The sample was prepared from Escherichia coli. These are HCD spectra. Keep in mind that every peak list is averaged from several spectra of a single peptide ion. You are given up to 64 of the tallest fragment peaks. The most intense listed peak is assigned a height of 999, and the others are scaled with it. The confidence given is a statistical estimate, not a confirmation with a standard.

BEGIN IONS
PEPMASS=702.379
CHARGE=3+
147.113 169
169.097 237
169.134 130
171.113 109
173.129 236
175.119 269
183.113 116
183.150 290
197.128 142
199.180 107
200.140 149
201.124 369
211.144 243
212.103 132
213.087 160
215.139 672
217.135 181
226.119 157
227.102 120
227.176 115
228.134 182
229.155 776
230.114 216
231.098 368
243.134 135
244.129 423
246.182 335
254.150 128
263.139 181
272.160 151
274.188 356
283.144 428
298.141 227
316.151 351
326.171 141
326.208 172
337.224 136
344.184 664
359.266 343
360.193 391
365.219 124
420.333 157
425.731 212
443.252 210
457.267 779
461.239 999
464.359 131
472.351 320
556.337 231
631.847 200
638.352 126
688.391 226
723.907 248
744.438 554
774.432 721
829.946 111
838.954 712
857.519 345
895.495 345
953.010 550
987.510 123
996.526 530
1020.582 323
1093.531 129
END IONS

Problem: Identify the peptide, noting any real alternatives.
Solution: LSDLETAIVVVDRFSGEVR
P(correct): 99%

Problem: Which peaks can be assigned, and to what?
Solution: 175.119: y1 | 274.188: y2 | 425.731: y7++ | 631.847: y11++ | 688.391: y12++ | 723.907: y13++ | 774.432: y14++ | 838.954: y15++ | 895.495: y16++ | 953.010: y17++ | 996.526: y18++ | 201.124: b2 | 316.151: b3 | 829.946: y15-H2O++ | 183.113: b2-H2O | 298.141: b3-H2O | 173.129: a2 | 326.171: int LET-H2O | 344.184: int LET

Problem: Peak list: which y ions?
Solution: y1, y2, y7, y11, y12, y13, y14, y15, y16, y17 and y18.